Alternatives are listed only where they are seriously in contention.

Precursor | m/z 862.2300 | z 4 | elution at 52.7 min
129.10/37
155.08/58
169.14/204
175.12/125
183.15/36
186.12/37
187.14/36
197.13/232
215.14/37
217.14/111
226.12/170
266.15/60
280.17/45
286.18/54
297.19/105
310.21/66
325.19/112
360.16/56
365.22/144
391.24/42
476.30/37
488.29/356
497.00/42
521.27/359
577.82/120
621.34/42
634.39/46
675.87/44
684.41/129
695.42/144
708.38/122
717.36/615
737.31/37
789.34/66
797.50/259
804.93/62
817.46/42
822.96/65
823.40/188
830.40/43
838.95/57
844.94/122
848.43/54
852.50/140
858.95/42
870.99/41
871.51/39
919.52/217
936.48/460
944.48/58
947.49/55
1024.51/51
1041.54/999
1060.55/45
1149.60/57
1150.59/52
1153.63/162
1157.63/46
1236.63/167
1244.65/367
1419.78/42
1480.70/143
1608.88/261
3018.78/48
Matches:
- VRVSTETSSPLSPPAVPPPPVPVLPGAVPSQTER	very likely
Modified residues: none
Molecular formula: C154H253N41O48
Precursor mass error: +8.5 ppm
Share of listed intensity explained: 60%
Bonds covered: 11 of 33
Fragment matches: 175.12 [y1] | 717.36 [y6] | 944.48 [y9] | 1041.54 [y10] | 521.27 [y10++] | 577.82 [y11++] | 675.87 [y13++] | 870.99 [y17++] | 919.52 [y18++] | 947.49 [b9] | 1157.63 [b11] | 1244.65 [b12] | 1608.88 [b16] | 804.93 [b16++] | 1024.51 [y10-NH3] | 844.94 [b17-NH3++] | 155.08 [int. PG] | 169.14 [int. VP-CO] | 197.13 [int. VP] | 226.12 [int. PGA] | 266.15 [int. PPA] | 310.21 [int. PVL] | 325.19 [int. PGAV] | 365.22 [int. PPAV] | 391.24 [int. VPPP] | 488.29 [int. PPPPV]

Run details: Sample organism: Homo sapiens. Proteins were subjected to digestion with trypsin. Fragmented using HCD.